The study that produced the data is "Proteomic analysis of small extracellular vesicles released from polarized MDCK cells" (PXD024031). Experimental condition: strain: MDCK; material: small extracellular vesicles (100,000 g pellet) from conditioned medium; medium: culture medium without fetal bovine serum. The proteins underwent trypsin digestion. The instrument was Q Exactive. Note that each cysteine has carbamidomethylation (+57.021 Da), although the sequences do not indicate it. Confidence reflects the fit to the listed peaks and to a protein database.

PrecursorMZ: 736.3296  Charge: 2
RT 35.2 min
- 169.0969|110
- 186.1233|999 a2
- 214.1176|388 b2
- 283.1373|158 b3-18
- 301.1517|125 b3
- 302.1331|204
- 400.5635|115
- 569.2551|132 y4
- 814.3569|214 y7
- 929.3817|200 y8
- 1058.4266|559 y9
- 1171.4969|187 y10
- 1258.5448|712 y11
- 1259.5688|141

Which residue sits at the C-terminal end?
R, that is, arginine.

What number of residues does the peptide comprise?
13 residues long.

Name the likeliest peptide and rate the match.
NVSLEDSGTYACR (0.99)

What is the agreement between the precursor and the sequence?
Expected m/z 736.3277; deviation +2.5 ppm.

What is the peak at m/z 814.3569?
The peak at m/z 814.3569 belongs to y7, i.e. the last 7 residues (SGTYACR), charge 1+.

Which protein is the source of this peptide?
Vascular endothelial growth factor receptor 1 (FLT1, A0A8C0NYS8), residues 625 to 637.